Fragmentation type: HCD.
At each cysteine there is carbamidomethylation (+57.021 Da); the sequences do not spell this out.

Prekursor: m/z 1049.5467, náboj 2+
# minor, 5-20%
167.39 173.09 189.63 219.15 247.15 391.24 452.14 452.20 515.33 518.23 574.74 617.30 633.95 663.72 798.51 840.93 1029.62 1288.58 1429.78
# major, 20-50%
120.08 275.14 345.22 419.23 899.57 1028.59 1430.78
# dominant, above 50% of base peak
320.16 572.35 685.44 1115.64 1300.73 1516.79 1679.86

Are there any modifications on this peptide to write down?
No reportable modification.

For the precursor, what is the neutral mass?
The m/z less the proton mass (1.00728), all multiplied by 2, is 2097.079 Da.

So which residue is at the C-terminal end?
Arginine, i.e. R.

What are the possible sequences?
* TAFVYSEGQSETILGGLGLR - almost certain, 99%

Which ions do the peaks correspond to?
345.22 → y3 +GLR
515.33 → y5 +GL
572.35 → y6 +G
685.44 → y7 +L
798.51 → y8 +I
899.57 → y9 +T
1115.64 → y11 +SE
1300.73 → y13 +GQ
1429.78 → y14 +E
1516.79 → y15 +S
1679.86 → y16 +Y
173.09 → b2 +TA
320.16 → b3 +F
419.23 → b4 +V
391.24 → a4
219.15 → internal FV-CO
247.15 → internal FV
120.08 → imm(F)

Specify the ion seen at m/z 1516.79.
The ion y15 accounts for m/z 1516.79: the last 15 residues (SEGQSETILGGLGLR), charge 1+.